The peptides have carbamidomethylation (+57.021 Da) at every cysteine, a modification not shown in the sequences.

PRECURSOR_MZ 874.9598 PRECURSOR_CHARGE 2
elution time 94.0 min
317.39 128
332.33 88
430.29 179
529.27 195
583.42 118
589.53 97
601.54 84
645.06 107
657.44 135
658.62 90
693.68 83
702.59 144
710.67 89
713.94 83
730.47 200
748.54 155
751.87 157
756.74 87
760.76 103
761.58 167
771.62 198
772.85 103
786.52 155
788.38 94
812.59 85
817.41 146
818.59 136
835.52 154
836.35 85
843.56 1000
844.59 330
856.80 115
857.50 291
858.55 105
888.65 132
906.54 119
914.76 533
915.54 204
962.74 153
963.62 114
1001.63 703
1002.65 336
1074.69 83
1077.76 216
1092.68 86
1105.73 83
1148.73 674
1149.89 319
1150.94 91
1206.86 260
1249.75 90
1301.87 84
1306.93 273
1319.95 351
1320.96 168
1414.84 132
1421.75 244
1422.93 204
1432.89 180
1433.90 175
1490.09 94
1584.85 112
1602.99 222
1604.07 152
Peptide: DLVDGTFSAGEQVLGLK - 0.99
Backbone bonds with an ion: 13 of 16
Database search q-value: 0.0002
Species: Myxococcus xanthus
Order taken from the database: D1-V3, G15-L16
Assigned peaks: 317.39 y3, 430.29 y4, 529.27 y5, 583.42 b6-H2O, 601.54 b6, 657.44 y6, 730.47 b7-H2O, 748.54 b7, 786.52 y7, 817.41 b8-H2O or y16++, 835.52 b8, 836.35 b8 isotope, 843.56 y8, 844.59 y8 isotope, 888.65 b9-H2O, 906.54 b9, 914.76 y9, 1001.63 y10, 1002.65 y10 isotope, 1074.69 b11-H2O, 1092.68 b11, 1148.73 y11, 1149.89 y11 isotope, 1249.75 y12, 1306.93 y13, 1319.95 b13, 1320.96 b13 isotope, 1414.84 b14-H2O, 1421.75 y14, 1422.93 y14 isotope, 1432.89 b14, 1433.90 b14 isotope, 1584.85 b16-H2O, 1602.99 b16, 1604.07 b16 isotope

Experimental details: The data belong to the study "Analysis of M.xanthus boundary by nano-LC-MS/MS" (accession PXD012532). Source species: Myxococcus xanthus DK 1622. Proteomics of Myxococcus xanthus colony boundaries formed between wild-type DK1622 and the incompatible immunity mutant ΔMXAN_0049 on agar plates. Cells from the boundary zone are compared with cells from non-boundary interaction zones (DK1622 against DK1622 and ΔMXAN_0049 against ΔMXAN_0049), with three biological replicates each. Experimental condition: strain: DK1622; material: colony cells from interaction zone; medium: CTT agar (1.5%); pairing: wild type with wild type (non-boundary); genotype: wild type. Proteins were proteolysed with trypsin. How were the spectra acquired? On LTQ Orbitrap Velos, using CID. Low-resolution MS/MS; allow 0.5 m/z on fragment masses.